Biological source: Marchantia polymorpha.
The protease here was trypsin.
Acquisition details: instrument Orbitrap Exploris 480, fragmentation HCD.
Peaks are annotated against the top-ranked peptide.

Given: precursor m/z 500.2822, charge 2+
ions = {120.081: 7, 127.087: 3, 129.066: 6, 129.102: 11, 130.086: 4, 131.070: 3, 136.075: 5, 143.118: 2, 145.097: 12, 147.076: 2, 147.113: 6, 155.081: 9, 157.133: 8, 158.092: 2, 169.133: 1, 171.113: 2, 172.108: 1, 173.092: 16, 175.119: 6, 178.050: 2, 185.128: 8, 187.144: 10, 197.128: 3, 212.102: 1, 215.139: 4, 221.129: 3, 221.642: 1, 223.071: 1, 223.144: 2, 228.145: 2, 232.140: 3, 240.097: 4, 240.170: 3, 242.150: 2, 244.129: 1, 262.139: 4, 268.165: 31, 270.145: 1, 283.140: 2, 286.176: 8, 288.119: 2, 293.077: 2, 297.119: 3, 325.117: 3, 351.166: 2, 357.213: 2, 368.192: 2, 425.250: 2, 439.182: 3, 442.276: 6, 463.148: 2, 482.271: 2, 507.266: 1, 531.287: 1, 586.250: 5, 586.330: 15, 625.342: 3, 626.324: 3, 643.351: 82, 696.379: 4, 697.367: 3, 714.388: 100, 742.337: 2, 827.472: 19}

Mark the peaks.
175.119 → y1 +R
232.140 → y2 +G
442.276 → y4 +PL
586.330 → y6 +SG
643.351 → y7 +G
714.388 → y8 +A
827.472 → y9 +I
173.092 → b2 +AT
286.176 → b3 +I
357.213 → b4 +A
158.092 → y1-NH3
425.250 → y4-NH3
482.271 → y5-NH3
625.342 → y7-H2O
626.324 → y7-NH3
696.379 → y8-H2O
697.367 → y8-NH3
155.081 → b2-H2O
268.165 → b3-H2O
145.097 → a2
129.066 → internal AG
143.118 → internal LG-CO
157.133 → internal IA-CO
171.113 → internal LG
185.128 → internal IA
187.144 → internal TI-CO
197.128 → internal TI-H2O
215.139 → internal TI
242.150 → internal IAG

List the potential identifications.
ATIAGSGPLGR (very strong, 99%)

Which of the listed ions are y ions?
y1, y2, y4, y6, y7, y8 and y9.

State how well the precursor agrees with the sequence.
Error -1.0 ppm vs. calculated m/z 500.2827.

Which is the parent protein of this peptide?
Dihydrolipoamide acetyltransferase component of pyruvate dehydrogenase complex (AXG93_2190s1000, A0A176WGC8), residues 232 to 242; it is shared, with other genes numbering 1.